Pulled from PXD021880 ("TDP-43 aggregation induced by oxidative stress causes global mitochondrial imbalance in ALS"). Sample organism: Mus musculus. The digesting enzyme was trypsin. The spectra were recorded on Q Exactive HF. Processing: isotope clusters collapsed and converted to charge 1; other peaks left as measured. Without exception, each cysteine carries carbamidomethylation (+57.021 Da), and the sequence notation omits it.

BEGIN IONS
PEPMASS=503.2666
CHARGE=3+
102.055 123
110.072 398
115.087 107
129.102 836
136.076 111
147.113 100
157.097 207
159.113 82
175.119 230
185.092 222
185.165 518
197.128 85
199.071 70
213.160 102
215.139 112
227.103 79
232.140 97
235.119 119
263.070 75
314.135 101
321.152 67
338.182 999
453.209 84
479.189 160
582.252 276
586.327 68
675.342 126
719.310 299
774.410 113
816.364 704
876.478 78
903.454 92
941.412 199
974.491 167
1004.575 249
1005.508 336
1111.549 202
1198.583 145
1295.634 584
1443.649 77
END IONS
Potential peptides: {"VLPSHAEVGEKEGR": "99%"}
Monoisotopic mass: 1506.7791 Da | Share of listed intensity explained: 33% | Bond coverage: 9 of 13 | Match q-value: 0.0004 | Precursor neutral mass: 1506.778 Da | Stretches of unproven order: V1-L2, G9-E12
Assignments:
175.12 y1
232.14 y2
675.34 y6
774.41 y7
903.45 y8
974.49 y9
1111.55 y10
1198.58 y11
1295.63 y12
213.16 b2
185.17 a2
102.06 E immonium
110.07 H immonium